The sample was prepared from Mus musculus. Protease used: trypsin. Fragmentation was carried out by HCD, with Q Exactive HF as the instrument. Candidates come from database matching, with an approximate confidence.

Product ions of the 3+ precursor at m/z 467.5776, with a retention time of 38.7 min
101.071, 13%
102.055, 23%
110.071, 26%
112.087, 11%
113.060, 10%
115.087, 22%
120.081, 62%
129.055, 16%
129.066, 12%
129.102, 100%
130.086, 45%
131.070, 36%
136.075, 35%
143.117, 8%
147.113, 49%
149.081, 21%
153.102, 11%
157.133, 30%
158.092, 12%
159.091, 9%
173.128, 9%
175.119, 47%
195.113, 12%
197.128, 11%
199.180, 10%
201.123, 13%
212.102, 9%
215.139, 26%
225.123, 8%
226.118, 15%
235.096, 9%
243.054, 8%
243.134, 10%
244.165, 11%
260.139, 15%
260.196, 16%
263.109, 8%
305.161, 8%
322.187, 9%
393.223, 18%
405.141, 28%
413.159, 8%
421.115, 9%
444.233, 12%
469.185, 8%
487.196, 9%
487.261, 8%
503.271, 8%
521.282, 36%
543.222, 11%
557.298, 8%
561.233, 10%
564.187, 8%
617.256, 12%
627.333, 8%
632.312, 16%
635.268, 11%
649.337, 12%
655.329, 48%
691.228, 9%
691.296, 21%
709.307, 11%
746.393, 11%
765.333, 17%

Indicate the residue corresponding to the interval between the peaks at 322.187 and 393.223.
The observed gap, 71.036, agrees with the residue mass of alanine (A), 71.037.

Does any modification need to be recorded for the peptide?
No.

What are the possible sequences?
TWRPNPQQAFR 99%

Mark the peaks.
101.071 immonium Q | 112.087 immonium R-NH3 | 120.081 immonium F | 158.092 y1-NH3 | 159.091 immonium W | 175.119 y1 | 260.139 a2 | 305.161 y2-NH3 | 322.187 y2 | 393.223 y3 | 444.233 b3 | 503.271 y4-H2O | 521.282 y4 | 557.298 y9(2+) | 627.333 a5 | 632.312 y5-NH3 | 649.337 y5 | 655.329 b5 | 746.393 y6

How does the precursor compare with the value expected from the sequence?
Calculated m/z: 467.5776; error: 0.0 ppm.

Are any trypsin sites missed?
No missed sites.

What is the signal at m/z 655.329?
That peak, m/z 655.329, is b5: the first 5 residues (TWRPN), charge 1+.